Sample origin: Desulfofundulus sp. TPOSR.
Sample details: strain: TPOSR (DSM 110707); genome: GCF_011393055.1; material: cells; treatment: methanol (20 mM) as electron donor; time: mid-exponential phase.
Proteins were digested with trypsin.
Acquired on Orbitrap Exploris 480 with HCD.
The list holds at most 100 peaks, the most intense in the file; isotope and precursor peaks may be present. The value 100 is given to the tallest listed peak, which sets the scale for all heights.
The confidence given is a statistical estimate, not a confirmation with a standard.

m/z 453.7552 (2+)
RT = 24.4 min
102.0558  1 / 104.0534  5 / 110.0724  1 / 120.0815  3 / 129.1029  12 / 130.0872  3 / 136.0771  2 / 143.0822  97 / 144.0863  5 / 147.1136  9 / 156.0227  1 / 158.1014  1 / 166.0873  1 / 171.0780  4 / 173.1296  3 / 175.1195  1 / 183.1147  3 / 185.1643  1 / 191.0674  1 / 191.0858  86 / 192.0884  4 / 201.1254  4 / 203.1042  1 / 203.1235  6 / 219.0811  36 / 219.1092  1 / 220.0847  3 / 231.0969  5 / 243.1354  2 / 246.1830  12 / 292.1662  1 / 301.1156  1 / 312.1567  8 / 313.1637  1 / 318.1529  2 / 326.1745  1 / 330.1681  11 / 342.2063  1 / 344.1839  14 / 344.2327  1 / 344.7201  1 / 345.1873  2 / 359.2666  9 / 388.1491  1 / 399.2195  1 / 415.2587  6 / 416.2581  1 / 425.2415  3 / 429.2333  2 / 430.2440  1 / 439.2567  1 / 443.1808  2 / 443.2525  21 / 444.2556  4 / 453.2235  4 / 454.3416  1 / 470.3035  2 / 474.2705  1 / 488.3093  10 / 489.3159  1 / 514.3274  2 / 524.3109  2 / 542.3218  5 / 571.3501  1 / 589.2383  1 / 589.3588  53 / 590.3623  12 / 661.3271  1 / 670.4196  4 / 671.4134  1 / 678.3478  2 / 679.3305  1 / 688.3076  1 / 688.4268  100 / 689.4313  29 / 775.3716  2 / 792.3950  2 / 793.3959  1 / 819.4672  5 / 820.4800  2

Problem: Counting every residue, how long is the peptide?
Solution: Length: 8 residues.

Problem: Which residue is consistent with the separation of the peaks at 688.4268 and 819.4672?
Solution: The match is methionine (M): gap 131.0404, residue mass 131.0405.

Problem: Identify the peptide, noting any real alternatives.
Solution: {"SMVTELVK": "99%"}

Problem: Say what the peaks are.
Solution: [(147.1136, "y_1"), (246.1830, "y_2"), (359.2666, "y_3"), (488.3093, "y_4"), (589.3588, "y_5"), (688.4268, "y_6"), (344.7201, "y_6(2+)"), (819.4672, "y_7"), (219.0811, "b_2"), (318.1529, "b_3"), (661.3271, "b_6"), (129.1029, "y_1-H2O"), (130.0872, "y_1-NH3"), (470.3035, "y_4-H2O"), (571.3501, "y_5-H2O"), (670.4196, "y_6-H2O"), (191.0858, "a_2"), (173.1296, "VT-CO internal"), (183.1147, "VT-H2O internal"), (201.1254, "VT internal"), (203.1042, "TE-CO internal"), (231.0969, "TE internal"), (243.1354, "EL internal"), (312.1567, "VTE-H2O internal"), (326.1745, "TEL-H2O internal"), (330.1681, "VTE internal"), (342.2063, "ELV internal"), (344.1839, "TEL internal"), (443.2525, "VTEL internal"), (102.0558, "imm E"), (104.0534, "imm M"), (192.0884, "a_2 M+1"), (220.0847, "b_2 M+1"), (345.1873, "TEL internal M+1"), (444.2556, "VTEL internal M+1"), (489.3159, "y_4 M+1"), (590.3623, "y_5 M+1"), (689.4313, "y_6 M+1")]

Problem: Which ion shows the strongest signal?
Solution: The peak at m/z 688.4268 is y_6: the last 6 residues (VTELVK), charge 1+.

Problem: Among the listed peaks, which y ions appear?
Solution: y1, y2, y3, y4, y5, y6 and y7.

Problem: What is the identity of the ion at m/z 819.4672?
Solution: The peak at m/z 819.4672 is assigned to y_7, which represents the last 7 residues (MVTELVK), charge 1+.

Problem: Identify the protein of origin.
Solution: Nitrogen fixation protein NifU (SAMN02745219_02286, A0A1M6IDA3, Desulfofundulus thermosubterraneus), residues 66 to 73.